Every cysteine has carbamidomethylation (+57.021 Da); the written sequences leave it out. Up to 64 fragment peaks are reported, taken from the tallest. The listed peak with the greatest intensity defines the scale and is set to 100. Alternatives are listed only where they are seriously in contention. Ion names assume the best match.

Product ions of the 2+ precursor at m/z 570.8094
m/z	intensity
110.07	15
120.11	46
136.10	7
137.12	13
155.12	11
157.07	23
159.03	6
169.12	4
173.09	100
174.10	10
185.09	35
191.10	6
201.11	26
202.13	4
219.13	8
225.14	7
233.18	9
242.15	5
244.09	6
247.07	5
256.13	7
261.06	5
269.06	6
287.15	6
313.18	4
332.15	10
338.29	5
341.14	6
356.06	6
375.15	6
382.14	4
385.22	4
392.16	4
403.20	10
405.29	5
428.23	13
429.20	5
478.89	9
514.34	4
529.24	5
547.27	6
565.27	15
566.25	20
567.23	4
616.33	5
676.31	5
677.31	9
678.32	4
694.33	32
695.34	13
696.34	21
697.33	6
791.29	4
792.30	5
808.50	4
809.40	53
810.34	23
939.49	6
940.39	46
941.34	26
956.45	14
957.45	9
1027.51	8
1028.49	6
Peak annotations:
m/z 155.12: y1
m/z 341.14: y2
m/z 428.23: y3
m/z 565.27: y4
m/z 696.34: y5
m/z 809.40: y6
m/z 405.29: y6++
m/z 956.45: y7
m/z 478.89: y7++
m/z 1027.51: y8
m/z 514.34: y8++
m/z 185.09: b2
m/z 332.15: b3
m/z 137.12: y1-H2O
m/z 547.27: y4-H2O
m/z 792.30: y6-NH3
m/z 939.49: y7-NH3
m/z 157.07: a2
m/z 110.07: imm(H)
m/z 120.11: imm(F)
m/z 159.03: imm(W)
m/z 429.20: y3 M+1
m/z 697.33: y5 M+1
m/z 810.34: y6 M+1
m/z 957.45: y7 M+1
m/z 1028.49: y8 M+1
Best hit: LAFLMHSWK(+8.01) [very strong, 99%]
Formula: C49[13C]6H81N11[15N]2O11S
Calculated monoisotopic mass: 1139.6041 Da
Error: +0.1 ppm
Protein match: Cysteine--tRNA ligase, cytoplasmic (CARS1, P49589)
Species: Homo sapiens
Observed mass: 1139.604 Da

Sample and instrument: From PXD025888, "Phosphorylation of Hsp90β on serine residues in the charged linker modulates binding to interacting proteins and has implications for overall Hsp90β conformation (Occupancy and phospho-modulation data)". Organism: Homo sapiens. The mass spectrometer was Orbitrap Fusion. Fragment masses are of low resolution, good to about 0.5 m/z.